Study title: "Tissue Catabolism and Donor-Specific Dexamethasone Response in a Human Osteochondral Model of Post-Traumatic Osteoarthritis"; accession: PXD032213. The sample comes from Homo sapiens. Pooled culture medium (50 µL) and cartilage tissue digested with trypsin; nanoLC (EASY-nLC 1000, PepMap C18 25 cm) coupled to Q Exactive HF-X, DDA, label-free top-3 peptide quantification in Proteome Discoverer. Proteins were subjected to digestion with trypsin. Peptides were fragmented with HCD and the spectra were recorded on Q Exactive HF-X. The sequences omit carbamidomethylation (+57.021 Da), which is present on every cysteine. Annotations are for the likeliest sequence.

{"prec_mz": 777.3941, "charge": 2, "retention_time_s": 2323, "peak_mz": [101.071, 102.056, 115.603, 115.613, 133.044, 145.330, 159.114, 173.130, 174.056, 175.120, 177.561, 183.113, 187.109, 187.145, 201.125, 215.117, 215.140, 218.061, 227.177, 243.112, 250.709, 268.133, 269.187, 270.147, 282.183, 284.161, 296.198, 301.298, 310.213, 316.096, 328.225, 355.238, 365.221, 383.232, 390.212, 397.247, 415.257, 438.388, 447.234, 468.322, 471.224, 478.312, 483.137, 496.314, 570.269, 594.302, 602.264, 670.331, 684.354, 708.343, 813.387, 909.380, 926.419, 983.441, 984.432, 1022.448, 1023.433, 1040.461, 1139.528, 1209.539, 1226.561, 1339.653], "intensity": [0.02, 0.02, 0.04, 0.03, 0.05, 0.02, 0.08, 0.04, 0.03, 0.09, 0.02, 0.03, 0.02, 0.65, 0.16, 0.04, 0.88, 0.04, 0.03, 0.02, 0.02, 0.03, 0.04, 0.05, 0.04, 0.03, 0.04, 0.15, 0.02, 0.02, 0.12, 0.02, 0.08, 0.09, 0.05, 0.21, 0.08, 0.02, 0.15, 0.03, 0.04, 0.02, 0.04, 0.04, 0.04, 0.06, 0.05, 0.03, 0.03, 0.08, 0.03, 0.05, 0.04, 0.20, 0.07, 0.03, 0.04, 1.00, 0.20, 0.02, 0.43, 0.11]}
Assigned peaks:
mz,ion
175.120,y1 +R
390.212,y3 +SQ
447.234,y4 +G
594.302,y5 +F
708.343,y6 +N
926.419,y7 +W[+31.9898]
983.441,y8 +G
1040.461,y9 +G
1139.528,y10 +V
570.269,y10++
1226.561,y11 +S
1339.653,y12 +L
670.331,y12++
215.140,b2 +TL
328.225,b3 +L
415.257,b4 +S
1022.448,y9-H2O
1023.433,y9-NH3
1209.539,y11-NH3
310.213,b3-H2O
397.247,b4-H2O
496.314,b5-H2O
187.145,a2
159.114,internal-SV-CO
173.130,internal-LS-CO
183.113,internal-LS-H2O
187.109,internal-SV
201.125,internal-LS
227.177,internal-LL
101.071,immonium Q
Peptide call: TLLSVGGW[+31.9898]NFGSQR
How sure: very likely
Modifications: dioxidation on W8
Matched intensity: 79%
Bond coverage: 11 of 13
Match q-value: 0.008
Protein: Chitinase-3-like protein 1 (CHI3L1, P36222)
Position in protein: 92-105
Protein's organism: Homo sapiens
Residues the ladder does not order: T1-L2, S12-Q13